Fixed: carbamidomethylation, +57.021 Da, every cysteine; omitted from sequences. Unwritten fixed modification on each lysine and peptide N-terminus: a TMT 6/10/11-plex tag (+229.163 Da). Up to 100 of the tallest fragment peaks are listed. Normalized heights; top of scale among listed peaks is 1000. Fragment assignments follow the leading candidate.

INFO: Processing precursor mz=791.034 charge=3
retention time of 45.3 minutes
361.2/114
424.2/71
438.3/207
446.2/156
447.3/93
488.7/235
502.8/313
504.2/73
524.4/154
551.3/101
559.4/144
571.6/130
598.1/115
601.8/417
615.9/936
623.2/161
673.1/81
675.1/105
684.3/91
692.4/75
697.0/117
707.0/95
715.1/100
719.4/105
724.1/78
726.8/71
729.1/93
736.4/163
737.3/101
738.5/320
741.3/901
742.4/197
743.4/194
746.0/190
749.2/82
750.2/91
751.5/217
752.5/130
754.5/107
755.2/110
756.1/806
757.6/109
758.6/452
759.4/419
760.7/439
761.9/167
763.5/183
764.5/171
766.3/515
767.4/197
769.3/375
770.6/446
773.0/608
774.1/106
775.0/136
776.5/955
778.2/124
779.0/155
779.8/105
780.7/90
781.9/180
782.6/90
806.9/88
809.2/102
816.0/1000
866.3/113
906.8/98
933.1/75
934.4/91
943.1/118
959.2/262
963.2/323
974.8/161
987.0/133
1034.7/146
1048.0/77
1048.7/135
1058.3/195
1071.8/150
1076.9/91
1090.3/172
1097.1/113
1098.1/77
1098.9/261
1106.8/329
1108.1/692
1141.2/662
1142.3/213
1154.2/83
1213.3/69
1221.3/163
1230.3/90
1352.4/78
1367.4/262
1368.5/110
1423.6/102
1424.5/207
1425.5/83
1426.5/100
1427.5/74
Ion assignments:
741.3  y(6)+
943.1  y(8)+
1141.2  y(10)+
1367.4  y(12)+
684.3  y(12)++
906.8  y(15)++
963.2  y(16)++
446.2  b(2)+
559.4  b(3)+
438.3  b(5)++
502.8  b(6)++
551.3  b(7)++
1230.3  b(8)+
615.9  b(8)++
715.1  b(10)++
758.6  b(11)++
816.0  b(12)++
866.3  b(13)++
974.8  b(15)++
1048.7  b(16)++
1098.9  b(17)++
623.2  y(5)-NH3+
724.1  y(6)-NH3+
1213.3  b(8)-NH3+
749.2  b(11)-H2O++ or y(13)++
742.4  y(6)+ isotope
1142.3  y(10)+ isotope
1368.5  y(12)+ isotope
Assignment: SELCREPEPTSDTCGFTR 99%
PTMs: only the fixed ones | Elemental formula: C94[13C]4H156N27[15N]O36S2 | Explained intensity: 35% | Backbone bonds with an ion: 13 of 17 | From protein: Pappalysin-2 (PAPPA2, Q9BXP8) | Protein positions: 780-797 | Protein's organism: Homo sapiens | Neutral mass: 2370.080 Da

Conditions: Sampled organism(s): Homo sapiens. Cleavage enzyme: trypsin. How were the spectra acquired? On Orbitrap Fusion, using CID. MS2 resolution: low (0.5 m/z tolerance).